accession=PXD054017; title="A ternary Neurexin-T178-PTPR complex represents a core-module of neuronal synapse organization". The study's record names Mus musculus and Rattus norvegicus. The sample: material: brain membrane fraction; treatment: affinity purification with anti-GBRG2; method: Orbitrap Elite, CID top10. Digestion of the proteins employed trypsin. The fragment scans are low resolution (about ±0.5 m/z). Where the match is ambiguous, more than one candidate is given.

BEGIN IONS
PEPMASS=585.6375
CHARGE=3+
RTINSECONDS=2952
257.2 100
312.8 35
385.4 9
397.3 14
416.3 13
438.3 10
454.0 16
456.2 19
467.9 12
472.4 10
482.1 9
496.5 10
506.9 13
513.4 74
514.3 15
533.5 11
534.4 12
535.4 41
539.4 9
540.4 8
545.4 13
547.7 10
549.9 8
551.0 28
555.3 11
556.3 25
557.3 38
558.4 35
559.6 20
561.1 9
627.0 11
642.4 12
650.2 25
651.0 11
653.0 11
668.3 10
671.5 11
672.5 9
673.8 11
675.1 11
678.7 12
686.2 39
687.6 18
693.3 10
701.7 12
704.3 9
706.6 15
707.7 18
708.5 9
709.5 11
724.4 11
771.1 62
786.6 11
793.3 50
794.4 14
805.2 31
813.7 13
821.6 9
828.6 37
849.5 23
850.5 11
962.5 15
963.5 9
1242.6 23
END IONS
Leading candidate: VDKITEYLC(+47.98)EPLRK
Confidence: fairly high
Molecular formula: C76H127N19O26S
Calculated mass: 1753.8920 Da
Precursor mass error: -0.8 ppm
Share of listed intensity explained: 54%
Cleavages seen: 10 of 13
Order taken from the database: K3-I4, T5-E6, L12-R13
What each peak is: y3 (416.3) | y4 (513.4) | y4²⁺ (257.2) | y5 (642.4) | y6 (793.3) | y6²⁺ (397.3) | y7²⁺ (454.0) | y8²⁺ (535.4) | y10²⁺ (650.2) | y12²⁺ (771.1) | y13²⁺ (828.6) | b4 (456.2) | b7 (849.5) | b8 (962.5) | b8²⁺ (482.1) | b10 (1242.6) | b13²⁺ (805.2) | b4-H2O (438.3) | b6-H2O (668.3) | b5 or b9²⁺ (557.3) | y4 isotope (514.3) | y6 isotope (794.4) | b7 isotope (850.5) | b8 isotope (963.5)